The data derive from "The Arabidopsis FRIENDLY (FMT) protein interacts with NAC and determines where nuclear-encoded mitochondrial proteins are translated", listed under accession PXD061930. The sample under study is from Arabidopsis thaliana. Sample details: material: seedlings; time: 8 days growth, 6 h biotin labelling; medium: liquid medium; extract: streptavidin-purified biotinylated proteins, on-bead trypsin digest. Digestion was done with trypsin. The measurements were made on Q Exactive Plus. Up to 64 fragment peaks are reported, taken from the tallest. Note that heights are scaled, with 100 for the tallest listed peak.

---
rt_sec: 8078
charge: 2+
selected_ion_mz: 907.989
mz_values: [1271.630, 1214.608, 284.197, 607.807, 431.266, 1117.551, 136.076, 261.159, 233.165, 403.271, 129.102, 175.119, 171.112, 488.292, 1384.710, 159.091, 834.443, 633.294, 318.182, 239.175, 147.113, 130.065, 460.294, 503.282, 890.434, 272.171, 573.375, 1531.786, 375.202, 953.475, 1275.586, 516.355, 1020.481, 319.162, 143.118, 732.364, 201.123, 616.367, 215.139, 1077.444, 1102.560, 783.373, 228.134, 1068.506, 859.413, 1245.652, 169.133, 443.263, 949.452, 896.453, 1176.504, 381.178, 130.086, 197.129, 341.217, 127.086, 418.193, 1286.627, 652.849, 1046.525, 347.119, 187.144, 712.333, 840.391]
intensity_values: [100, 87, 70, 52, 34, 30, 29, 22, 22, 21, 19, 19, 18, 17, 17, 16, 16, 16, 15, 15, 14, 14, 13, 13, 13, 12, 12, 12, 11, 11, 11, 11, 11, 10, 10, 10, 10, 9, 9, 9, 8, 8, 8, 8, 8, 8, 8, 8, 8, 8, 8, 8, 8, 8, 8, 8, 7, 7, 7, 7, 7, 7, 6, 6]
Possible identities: {"GIIFLGPPADSMIALGDK": "confident, 99%"}
Chemical formula: C83H135N19O24S
Monoisotopic mass: 1813.9648 Da
Intensity explained: 58%
Bonds covered: 11 of 17
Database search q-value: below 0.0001
Peaks accounted for:
mz,ion
129.102,y1-H2O
130.086,y1-NH3
143.118,a2
147.113,y1
171.112,b2
233.165,int IF-CO
261.159,int IF
284.197,b3
318.182,int FLG
319.162,y3
381.178,int PPAD
403.271,a4
431.266,b4
503.282,y5
607.807,y12++
616.367,y6
834.443,y8
1117.551,y11
1214.608,y12
1271.630,y13
1384.710,y14
1531.786,y15